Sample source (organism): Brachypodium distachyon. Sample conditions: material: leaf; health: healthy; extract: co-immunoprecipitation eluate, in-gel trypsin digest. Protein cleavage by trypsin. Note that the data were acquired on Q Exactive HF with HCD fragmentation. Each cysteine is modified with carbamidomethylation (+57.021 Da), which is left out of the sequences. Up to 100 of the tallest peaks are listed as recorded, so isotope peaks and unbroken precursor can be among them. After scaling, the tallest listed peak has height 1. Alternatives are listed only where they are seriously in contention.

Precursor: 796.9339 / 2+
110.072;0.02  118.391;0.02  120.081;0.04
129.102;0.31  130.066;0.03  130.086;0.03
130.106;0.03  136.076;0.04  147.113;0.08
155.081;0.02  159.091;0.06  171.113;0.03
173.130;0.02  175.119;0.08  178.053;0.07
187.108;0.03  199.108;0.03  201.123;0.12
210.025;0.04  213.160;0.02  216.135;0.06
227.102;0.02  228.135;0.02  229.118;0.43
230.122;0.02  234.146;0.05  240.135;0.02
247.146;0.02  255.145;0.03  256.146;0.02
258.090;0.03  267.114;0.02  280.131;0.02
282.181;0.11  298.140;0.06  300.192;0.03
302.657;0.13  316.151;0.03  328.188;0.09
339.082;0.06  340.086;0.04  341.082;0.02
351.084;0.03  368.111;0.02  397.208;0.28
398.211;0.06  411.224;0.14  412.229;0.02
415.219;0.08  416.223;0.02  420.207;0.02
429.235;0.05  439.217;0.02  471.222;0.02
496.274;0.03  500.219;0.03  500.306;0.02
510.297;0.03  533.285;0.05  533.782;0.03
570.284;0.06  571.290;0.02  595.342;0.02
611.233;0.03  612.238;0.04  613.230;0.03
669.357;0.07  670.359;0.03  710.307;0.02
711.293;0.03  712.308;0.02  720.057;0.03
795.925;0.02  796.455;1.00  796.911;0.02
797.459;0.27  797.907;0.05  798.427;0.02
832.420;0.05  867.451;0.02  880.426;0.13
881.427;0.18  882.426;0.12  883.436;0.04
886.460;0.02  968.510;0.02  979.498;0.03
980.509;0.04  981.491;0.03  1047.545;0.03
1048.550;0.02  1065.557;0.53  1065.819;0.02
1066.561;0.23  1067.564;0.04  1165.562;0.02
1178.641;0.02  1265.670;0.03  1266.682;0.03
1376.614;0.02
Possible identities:
* VEVSIPTGSQVVYSK (0.99)
Chemical formula: C71H117N17O24; Error: +4.7 ppm; Explained intensity: 48%; Bonds covered: 11 of 14; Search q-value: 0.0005; Protein: 20 kDa chaperonin, chloroplastic (LOC100837856, I1H026); Position in protein: 107-121; Observed mass: 1591.853 Da; Order taken from the database: V1-E2, G8-Q10
Explained peaks: 129.102 is y(1)-18, 130.086 is y(1)-17, 130.106 is y(1)-18 M+1, 136.076 is immonium Y, 147.113 is y(1), 171.113 is internal-PT-28, 187.108 is internal-VS, 199.108 is internal-PT, 201.123 is a(2), 216.135 is y(2)-18, 228.135 is internal-QV, 229.118 is b(2), 230.122 is b(2) M+1, 234.146 is y(2), 298.140 is internal-EVS-18, 300.192 is a(3), 316.151 is internal-EVS, 328.188 is b(3), 397.208 is y(3), 398.211 is y(3) M+1, 415.219 is b(4), 416.223 is b(4) M+1, 429.235 is internal-EVSI, 471.222 is internal-PTGSQ, 496.274 is y(4), 510.297 is b(5)-18, 533.285 is y(10)(2+), 533.782 is y(10)(2+) M+1, 570.284 is internal-PTGSQV, 571.290 is internal-PTGSQV M+1, 595.342 is y(5), 867.451 is y(8), 968.510 is y(9), 980.509 is b(10)-18, 981.491 is b(10)-17, 1047.545 is y(10)-18, 1048.550 is y(10)-18 M+1, 1065.557 is y(10), 1066.561 is y(10) M+1, 1067.564 is y(10) M+2, 1178.641 is y(11), 1265.670 is y(12), 1266.682 is y(12) M+1